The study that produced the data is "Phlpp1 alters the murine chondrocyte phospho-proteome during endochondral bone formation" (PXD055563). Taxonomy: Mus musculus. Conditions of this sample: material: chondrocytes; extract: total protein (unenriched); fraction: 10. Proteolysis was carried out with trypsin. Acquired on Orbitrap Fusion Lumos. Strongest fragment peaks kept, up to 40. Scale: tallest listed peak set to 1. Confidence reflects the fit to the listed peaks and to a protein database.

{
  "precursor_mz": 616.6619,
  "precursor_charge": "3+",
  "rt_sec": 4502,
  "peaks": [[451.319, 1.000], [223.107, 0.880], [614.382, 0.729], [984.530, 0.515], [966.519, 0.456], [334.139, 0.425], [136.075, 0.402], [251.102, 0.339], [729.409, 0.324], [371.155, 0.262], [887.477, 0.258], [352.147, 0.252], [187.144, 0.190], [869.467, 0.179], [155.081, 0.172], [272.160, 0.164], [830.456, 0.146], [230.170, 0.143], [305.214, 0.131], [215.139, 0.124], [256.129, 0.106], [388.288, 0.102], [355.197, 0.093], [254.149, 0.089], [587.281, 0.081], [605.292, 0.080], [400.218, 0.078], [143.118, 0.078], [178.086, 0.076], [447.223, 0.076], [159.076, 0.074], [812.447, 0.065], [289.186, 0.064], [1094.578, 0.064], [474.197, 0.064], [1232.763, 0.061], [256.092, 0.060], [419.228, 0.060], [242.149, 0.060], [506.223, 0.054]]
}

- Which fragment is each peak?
  136.075  imm(Y)
155.081  internal PG
159.076  internal TG
187.144  internal TI-CO
215.139  internal TI
223.107  a2
242.149  internal LQ
251.102  b2
254.149  internal ITG-H2O
256.129  internal PGT
272.160  internal ITG
305.214  tag ion
334.139  b3-H2O
352.147  b3
371.155  internal PGTD
400.218  internal TGLQ
447.223  b4-H2O
451.319  y1
605.292  b6-H2O
614.382  y2
729.409  y3
812.447  y4-H2O
830.456  y4
869.467  y5-H2O
887.477  y5
966.519  y6-H2O
984.530  y6
1094.578  y7-H2O

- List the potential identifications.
  SYTITGLQPGTDYK[+304.2071]
Estimated probability: 0.99

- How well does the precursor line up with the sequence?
  That is an error of +0.1 ppm, since the calculated m/z is 616.6619.

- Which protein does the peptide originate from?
  Fibronectin (Fn1, P11276), residues 1957 to 1970.